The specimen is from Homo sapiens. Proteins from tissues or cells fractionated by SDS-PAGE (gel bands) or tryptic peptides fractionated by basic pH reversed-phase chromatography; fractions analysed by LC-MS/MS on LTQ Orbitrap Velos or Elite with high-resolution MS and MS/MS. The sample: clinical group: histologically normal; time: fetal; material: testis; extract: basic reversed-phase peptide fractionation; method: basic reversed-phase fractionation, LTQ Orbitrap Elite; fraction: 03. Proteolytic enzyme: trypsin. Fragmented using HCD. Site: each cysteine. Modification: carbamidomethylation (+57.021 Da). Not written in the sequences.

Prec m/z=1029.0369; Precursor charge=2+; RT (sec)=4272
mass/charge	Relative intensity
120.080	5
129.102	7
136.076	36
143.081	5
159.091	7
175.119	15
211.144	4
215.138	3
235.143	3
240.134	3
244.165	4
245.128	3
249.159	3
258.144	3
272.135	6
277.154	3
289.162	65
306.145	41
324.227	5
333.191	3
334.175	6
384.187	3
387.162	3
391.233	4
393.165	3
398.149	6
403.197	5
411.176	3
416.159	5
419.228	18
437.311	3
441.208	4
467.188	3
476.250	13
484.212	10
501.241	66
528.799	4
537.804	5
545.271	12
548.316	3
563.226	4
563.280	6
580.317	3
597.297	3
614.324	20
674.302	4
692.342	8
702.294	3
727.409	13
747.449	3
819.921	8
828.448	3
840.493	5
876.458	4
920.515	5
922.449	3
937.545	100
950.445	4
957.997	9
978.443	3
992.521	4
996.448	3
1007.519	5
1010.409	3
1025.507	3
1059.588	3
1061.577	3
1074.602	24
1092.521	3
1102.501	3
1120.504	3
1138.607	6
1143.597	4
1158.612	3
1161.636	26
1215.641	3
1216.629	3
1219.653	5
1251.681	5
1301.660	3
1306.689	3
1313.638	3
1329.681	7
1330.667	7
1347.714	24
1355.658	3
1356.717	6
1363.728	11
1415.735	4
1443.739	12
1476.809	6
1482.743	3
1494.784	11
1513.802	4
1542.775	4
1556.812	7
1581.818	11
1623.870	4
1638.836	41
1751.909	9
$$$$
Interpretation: [Carbamyl]-VYIGSFWSHPLLIPDNR, probability 0.99
Error: +3.0 ppm; Matched intensity: 78%; Cleavages seen: 15 of 16
Annotation:
  937.55 y8
  501.24 y4
  289.16 y2
  306.15 b2
  1638.84 y14
  136.08 Imm-Y
  1161.64 y10
  1074.60 y9
  1347.71 y11
  614.32 y5
  419.23 b3
  175.12 y1
  476.25 b4
  727.41 y6
  545.27 b5-H2O
  1443.74 b12
  1581.82 y13
  1494.78 y12
  484.21 y4-NH3
  1751.91 y15
  958.00 y16++
  692.34 b6-H2O
  819.92 y14++
  1330.67 b11
  159.09 Imm-W
  1556.81 b13
  334.18 internal YIG
  563.28 b5
  272.14 y2-NH3
  920.52 y8-NH3
  840.49 y7
  537.80 y9++
  143.08 b1
  324.23 internal PLL
  120.08 Imm-F
  876.46 y15++
  528.80 y9-H2O++
  391.23 a3
  211.14 internal PL
  597.30 y5-NH3
  1102.50 b9-H2O
  411.18 internal WSH
  277.15 internal YI
  240.13 internal IGS-H2O
  437.31 internal PLLI
  387.16 y3-NH3
  258.14 internal IGS
  249.16 internal YI-CO
  393.17 internal WSH-H2O